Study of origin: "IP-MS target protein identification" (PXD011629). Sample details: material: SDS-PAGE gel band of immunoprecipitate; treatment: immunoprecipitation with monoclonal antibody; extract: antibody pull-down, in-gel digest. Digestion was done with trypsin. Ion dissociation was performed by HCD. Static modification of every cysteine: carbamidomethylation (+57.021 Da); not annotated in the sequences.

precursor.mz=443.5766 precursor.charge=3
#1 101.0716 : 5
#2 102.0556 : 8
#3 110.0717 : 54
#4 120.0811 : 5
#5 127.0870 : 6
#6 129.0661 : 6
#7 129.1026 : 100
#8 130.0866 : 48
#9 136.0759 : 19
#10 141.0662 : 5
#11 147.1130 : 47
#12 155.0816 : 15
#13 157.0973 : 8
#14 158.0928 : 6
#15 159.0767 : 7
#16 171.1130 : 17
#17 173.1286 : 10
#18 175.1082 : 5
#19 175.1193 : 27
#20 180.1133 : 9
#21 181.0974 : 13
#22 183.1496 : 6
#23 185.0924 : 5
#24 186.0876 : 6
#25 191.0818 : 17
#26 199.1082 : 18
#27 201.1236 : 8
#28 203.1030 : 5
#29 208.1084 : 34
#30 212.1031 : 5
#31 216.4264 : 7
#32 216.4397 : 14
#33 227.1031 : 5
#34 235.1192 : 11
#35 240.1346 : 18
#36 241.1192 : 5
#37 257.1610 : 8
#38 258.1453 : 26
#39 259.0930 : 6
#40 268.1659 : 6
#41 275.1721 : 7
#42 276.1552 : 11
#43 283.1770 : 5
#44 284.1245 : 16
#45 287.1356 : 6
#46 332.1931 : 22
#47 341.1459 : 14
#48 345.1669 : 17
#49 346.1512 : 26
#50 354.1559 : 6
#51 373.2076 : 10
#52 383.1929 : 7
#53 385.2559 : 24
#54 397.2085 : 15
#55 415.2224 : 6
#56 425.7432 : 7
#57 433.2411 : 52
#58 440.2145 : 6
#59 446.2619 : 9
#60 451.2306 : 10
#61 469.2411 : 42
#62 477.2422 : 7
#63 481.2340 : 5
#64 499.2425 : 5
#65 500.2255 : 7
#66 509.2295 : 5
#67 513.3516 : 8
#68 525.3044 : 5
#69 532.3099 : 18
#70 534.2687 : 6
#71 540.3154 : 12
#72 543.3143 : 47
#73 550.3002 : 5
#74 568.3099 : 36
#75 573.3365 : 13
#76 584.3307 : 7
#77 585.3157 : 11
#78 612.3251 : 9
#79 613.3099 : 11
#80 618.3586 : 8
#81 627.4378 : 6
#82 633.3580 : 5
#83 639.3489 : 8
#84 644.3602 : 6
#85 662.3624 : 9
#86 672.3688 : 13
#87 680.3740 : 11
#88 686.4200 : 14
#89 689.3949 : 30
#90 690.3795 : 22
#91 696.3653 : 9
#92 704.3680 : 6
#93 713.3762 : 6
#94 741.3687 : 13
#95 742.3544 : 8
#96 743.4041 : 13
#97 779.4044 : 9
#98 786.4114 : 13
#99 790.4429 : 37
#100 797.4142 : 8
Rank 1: KGPGEVAGTVTGQK
Posterior probability: 0.99
Molecular formula: C56H97N17O20
Theoretical neutral mass: 1327.7096 Da
Mass error: -1.2 ppm
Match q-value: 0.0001
Source protein: N(6)-adenosine-methyltransferase catalytic subunit METTL3 (METTL3, Q86U44)
Position in protein: 164-177
Measured neutral mass: 1327.708 Da
Order taken from the database: K1-P3, G4-E5
Assigned peaks: 147.1130 y1 +K, 275.1721 y2 +Q, 332.1931 y3 +G, 433.2411 y4 +T, 532.3099 y5 +V, 633.3580 y6 +T, 690.3795 y7 +G, 283.1770 b3 +KGP, 469.2411 b5 +GE, 568.3099 b6 +V, 639.3489 b7 +A, 696.3653 b8 +G, 797.4142 b9 +T, 129.1026 y1-H2O, 130.0866 y1-NH3, 257.1610 y2-H2O, 258.1453 y2-NH3, 672.3688 y7-H2O, 743.4041 y8-H2O, 451.2306 b5-H2O, 550.3002 b6-H2O, 779.4044 b9-H2O, 540.3154 a6, 212.1031 GPG internal, 284.1245 PGE internal, 287.1356 TGQ internal, 341.1459 GPGE internal, 383.1929 PGEV internal, 101.0716 Q immonium, 102.0556 E immonium